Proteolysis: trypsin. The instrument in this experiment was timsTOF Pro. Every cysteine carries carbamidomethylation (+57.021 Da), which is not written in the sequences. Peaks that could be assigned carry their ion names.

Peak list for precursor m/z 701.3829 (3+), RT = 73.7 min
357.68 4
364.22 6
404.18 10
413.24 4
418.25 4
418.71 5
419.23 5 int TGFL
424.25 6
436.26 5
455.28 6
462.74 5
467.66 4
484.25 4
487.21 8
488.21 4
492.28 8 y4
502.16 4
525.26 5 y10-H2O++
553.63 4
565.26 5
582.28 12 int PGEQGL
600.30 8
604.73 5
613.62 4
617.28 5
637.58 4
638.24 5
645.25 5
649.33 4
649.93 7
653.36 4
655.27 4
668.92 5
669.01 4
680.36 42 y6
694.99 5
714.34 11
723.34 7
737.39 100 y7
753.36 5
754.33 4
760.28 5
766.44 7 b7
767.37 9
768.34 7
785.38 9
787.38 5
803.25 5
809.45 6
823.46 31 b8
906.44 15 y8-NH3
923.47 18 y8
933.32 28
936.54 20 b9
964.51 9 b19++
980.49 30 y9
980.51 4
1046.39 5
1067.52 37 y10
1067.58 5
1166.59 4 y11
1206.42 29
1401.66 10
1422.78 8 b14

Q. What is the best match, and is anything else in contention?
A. LLKPGEQGLVSGWGSTGFLR (confident)

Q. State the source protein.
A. Coagulation factor X-like isoform X1 (LOC113058792, A0A6P6LDW4, Carassius auratus), residues 363 to 382; it is shared, with other genes numbering 7.